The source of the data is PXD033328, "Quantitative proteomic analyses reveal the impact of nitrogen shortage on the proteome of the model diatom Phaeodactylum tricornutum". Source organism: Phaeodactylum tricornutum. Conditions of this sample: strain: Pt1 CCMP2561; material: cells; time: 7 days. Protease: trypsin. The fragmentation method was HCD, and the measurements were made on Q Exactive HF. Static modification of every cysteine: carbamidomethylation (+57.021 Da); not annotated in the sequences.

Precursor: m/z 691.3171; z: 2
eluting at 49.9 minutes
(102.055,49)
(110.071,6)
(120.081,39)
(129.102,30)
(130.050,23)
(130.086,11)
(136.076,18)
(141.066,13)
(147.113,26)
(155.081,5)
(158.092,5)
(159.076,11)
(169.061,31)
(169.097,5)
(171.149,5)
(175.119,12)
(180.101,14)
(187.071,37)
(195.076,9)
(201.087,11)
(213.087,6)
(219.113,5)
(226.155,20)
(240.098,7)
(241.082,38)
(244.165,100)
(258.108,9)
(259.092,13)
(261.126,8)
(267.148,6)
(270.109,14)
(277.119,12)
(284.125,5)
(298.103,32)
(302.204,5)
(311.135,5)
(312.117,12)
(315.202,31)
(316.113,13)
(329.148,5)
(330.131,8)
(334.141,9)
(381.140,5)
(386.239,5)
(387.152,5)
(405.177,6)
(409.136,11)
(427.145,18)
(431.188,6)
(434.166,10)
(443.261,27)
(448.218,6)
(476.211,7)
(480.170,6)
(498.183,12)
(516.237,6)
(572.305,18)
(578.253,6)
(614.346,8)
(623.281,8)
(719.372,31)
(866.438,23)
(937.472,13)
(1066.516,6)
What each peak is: y1 +K 147.11; y2 +P 244.17; y3 +A 315.20; y4 +A 386.24; y5 +G 443.26; y6 +E 572.31; y7 +F 719.37; y8 +F 866.44; y9 +A 937.47; y10 +E 1066.52; b2 +EG 187.07; b3 +E 316.11; y1-H2O 129.10; y1-NH3 130.09; y2-H2O 226.16; b2-H2O 169.06; b3-H2O 298.10; b4-H2O 427.15; b5-H2O 498.18; a1 102.06; a2 159.08; AP internal 169.10; EA internal 201.09; AF internal 219.11; EGA-H2O internal 240.10; EE-H2O internal 241.08; EGA internal 258.11; EE internal 259.09; FE internal 277.12; EEA-H2O internal 312.12; EGAA internal 329.15; EEA internal 330.13; FEG internal 334.14; GEEA internal 387.15; FEGA internal 405.18; imm. F 120.08
Peptide matches:
* EGEEAFFEGAAPK | 99%
PTMs: none
Elemental formula: C62H88N14O22
Theoretical neutral mass: 1380.6198 Da
Mass error: -0.1 ppm
Bond coverage: 11 of 12
Protein: 60S ribosomal protein L6 (PTTT1_LOCUS46281, A0A8J9TCI9)
Residues: 131-143
Protein's organism: Phaeodactylum tricornutum
Measured neutral mass: 1380.620 Da
Residues the ladder does not order: E1-G2